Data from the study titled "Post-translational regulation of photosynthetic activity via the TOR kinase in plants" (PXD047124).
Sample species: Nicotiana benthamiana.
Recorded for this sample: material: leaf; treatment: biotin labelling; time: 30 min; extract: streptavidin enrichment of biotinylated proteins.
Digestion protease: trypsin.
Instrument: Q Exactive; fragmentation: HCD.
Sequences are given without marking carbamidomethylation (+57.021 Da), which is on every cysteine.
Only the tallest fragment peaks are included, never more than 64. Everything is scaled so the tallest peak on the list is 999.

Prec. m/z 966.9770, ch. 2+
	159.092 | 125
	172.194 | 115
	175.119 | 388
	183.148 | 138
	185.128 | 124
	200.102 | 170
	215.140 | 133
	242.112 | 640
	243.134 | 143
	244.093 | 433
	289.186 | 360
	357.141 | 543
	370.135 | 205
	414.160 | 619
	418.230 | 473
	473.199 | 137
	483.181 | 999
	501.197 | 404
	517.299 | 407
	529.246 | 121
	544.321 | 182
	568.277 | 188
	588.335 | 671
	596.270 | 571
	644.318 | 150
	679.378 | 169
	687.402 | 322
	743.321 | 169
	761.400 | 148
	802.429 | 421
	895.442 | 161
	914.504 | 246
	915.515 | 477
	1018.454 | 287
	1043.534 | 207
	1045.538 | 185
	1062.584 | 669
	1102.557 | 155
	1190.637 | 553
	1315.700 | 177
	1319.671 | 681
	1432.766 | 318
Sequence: [+42.0106]-AQDGSLEQFLDVAVEAAK [99%]
Calculated monoisotopic mass: 1931.9476 Da; Bonds covered: 14 of 17; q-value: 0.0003; Measured neutral mass: 1931.939 Da; Stretches of unproven order: A1-Q2, A16-K18
Matched peaks: y3 = 289.186, y4 = 418.230, y5 = 517.299, y6 = 588.335, y7 = 687.402, y8 = 802.429, y9 = 915.515, y10 = 1062.584, y11 = 1190.637, y12 = 1319.671, y13 = 1432.766, b2 = 242.112, b3 = 357.141, b4 = 414.160, b5 = 501.197, b7 = 743.321, b9 = 1018.454, b5-H2O = 483.181, b6-H2O = 596.270, a5 = 473.199, int LE-CO = 215.140, int LE = 243.134, int QD = 244.093